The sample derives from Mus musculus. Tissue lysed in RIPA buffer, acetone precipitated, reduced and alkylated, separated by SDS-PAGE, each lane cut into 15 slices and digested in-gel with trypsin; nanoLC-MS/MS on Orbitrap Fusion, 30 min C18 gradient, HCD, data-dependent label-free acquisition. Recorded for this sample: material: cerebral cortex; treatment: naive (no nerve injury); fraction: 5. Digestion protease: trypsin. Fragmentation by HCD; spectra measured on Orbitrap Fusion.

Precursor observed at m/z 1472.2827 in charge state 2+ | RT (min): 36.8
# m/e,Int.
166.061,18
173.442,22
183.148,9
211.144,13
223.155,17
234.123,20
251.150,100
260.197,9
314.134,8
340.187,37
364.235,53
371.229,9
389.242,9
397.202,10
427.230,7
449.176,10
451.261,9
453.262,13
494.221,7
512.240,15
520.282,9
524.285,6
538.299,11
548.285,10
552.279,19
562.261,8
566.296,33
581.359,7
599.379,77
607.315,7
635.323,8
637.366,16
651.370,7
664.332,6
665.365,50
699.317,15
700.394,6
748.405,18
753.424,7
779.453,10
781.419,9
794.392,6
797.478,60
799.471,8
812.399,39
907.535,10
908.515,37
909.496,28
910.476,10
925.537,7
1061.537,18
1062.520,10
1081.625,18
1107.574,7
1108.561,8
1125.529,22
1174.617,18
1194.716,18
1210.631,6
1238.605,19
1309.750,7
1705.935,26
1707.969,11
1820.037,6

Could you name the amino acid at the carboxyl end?
Lysine (K).

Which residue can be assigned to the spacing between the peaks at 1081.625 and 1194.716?
The gap is 113.091, which matches leucine or isoleucine (L/I), residue mass 113.084.

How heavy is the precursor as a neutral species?
A neutral mass of 2942.551 Da follows from (m/z − 1.00728) × 2.

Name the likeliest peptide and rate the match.
IHISDVM[+15.9949]PTDLPGLEDLGVQPTPLELK
Confidence: fairly high

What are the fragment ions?
y2 (260.197); y3 (389.242); y5 (599.379); y7 (797.478); y8 (925.537); y10 (1081.625); y11 (1194.716); y12 (1309.750); y16 (1705.935); b2 (251.150); b3 (364.235); b4 (451.261); b5 (566.296); b6 (665.365); b7 (812.399); b10 (1125.529); b11 (1238.605); y3-H2O (371.229); y5-H2O (581.359); y8-H2O (907.535); y8-NH3 (908.515); b5-H2O (548.285); b7-CH4SO (748.405); b7-H2O (794.392); b11-CH4SO (1174.617); a2 (223.155); a5 (538.299); a6 (637.366); internal-LP-CO (183.148); internal-LP (211.144); internal-PTD (314.134); internal-PLE (340.187); internal-PTPLEL (651.370)

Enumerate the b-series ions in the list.
b2, b3, b4, b5, b6, b7, b10 and b11.

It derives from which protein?
NADH dehydrogenase [ubiquinone] 1 alpha subcomplex subunit 9, mitochondrial (Ndufa9, Q9DC69), residues 322 to 348.

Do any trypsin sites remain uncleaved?
No site was missed.

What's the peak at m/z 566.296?
m/z 566.296 = b5; the first 5 residues (IHISD), charge 1+.